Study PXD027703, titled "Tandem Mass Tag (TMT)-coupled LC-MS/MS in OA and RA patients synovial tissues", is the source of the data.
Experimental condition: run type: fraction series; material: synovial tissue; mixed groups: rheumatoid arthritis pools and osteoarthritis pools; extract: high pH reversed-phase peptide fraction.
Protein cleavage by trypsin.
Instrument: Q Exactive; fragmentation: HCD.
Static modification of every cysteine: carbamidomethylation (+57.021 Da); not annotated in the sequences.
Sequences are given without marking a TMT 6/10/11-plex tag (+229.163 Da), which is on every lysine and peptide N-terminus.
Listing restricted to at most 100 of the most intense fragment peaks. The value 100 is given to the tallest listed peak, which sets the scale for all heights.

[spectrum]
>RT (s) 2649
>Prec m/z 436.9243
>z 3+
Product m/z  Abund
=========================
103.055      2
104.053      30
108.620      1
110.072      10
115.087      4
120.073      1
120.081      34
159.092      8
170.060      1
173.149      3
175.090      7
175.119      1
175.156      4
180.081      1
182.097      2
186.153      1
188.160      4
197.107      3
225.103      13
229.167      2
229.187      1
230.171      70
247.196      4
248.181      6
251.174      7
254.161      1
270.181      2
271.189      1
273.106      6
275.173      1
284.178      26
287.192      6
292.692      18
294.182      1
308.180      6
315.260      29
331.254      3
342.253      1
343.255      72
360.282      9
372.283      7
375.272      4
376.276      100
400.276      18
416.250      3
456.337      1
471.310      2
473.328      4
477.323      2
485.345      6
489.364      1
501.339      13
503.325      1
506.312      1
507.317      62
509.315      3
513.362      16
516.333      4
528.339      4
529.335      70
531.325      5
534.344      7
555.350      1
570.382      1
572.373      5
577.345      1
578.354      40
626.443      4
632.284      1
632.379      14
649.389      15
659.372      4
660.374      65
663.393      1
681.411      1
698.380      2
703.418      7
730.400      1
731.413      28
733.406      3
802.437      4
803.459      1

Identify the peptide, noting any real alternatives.
LWMAAMK (0.99)

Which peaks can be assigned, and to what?
376.276 (y1+ +K) | 507.317 (y2+ +M) | 254.161 (y2++) | 578.354 (y3+ +A) | 649.389 (y4+ +A) | 343.255 (b1+ +L) | 529.335 (b2+ +W) | 660.374 (b3+ +M) | 731.413 (b4+ +A) | 315.260 (a1+) | 501.339 (a2+) | 632.379 (a3+) | 703.418 (a4+) | 104.053 (Imm-M) | 159.092 (Imm-W) | 230.171 (intact tag)